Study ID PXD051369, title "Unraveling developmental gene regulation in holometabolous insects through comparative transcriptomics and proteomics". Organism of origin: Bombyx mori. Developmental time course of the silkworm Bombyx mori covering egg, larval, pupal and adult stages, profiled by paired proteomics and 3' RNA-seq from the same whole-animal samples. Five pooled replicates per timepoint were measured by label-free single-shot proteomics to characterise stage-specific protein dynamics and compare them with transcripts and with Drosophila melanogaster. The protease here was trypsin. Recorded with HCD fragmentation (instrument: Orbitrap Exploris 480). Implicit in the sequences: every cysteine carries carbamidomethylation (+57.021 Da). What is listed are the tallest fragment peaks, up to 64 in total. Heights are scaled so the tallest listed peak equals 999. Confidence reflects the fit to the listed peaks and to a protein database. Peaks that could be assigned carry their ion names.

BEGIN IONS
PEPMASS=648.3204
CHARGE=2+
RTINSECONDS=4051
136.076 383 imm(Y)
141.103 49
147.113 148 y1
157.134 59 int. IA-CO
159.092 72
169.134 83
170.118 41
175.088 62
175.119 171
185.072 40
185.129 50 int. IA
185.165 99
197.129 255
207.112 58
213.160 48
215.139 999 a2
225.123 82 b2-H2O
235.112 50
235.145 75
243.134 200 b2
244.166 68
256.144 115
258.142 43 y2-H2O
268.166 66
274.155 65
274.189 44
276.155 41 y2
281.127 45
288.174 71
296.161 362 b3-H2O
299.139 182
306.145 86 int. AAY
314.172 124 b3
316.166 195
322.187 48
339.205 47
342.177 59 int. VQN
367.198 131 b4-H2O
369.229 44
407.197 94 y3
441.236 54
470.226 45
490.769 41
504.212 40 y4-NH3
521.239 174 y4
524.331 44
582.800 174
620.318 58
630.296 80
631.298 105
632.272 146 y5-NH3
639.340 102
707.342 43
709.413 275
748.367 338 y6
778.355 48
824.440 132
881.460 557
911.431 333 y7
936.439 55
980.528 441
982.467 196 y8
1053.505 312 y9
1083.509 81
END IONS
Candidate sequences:
1. EIAAYVQNMEK	99%
Theoretical neutral mass: 1294.6227 Da | Precursor mass error: +2.7 ppm | Explained intensity: 50% | Backbone bonds with an ion: 8 of 10 | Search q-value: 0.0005 | Observed mass: 1294.626 Da | Residues the ladder does not order: E1-I2, V6-Q7